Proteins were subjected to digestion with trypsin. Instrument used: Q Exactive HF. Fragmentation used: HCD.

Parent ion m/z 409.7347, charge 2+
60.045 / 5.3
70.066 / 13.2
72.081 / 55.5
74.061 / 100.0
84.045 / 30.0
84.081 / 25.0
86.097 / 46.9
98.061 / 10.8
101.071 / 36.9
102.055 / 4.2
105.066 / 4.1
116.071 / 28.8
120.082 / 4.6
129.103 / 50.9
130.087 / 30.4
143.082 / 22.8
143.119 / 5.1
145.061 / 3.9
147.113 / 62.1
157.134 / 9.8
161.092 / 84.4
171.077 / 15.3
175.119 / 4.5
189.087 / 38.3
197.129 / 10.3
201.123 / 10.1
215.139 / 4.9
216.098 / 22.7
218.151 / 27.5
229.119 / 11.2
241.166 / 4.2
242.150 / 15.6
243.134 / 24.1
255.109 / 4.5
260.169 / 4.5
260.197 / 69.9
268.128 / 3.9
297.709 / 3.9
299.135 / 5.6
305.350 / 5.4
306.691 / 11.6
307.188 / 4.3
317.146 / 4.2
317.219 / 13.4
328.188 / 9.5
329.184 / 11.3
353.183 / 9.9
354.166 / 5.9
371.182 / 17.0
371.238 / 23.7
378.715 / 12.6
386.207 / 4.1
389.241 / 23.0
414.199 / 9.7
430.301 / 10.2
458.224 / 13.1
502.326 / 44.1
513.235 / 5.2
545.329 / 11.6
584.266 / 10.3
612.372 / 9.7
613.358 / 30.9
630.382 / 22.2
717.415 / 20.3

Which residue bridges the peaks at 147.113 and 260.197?
A gap of 113.084 fits leucine or isoleucine (L/I), residue mass 113.084.

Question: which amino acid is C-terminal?
The residue is lysine (K).

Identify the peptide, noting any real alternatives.
#1 TSQLEIK - high, 99%

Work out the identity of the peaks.
a1 74.061 | a2 161.092 | y2 260.197 | y1 147.113 | y1-H2O 129.103 | imm. L/I 86.097 | y4 502.326 | b2 189.087 | imm. Q 101.071 | y5-NH3 613.358 | y1-NH3 130.087 | imm. E-H2O 84.045 | imm. K-NH3 84.081 | internal LE 243.134 | y3 389.241 | internal SQ 216.098 | y5 630.382 | y6 717.415 | internal QL 242.150 | b2-H2O 171.077 | internal SQLE 458.224 | y5-H2O^2 306.691 | internal SQL 329.184 | y5-H2O 612.372 | b3-H2O 299.135 | imm. S 60.045 | internal LE-CO 215.139 | imm. E 102.055 | b3 317.146

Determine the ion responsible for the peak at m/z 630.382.
The annotation at m/z 630.382 is y5, which stands for the last 5 residues (QLEIK), charge 1+.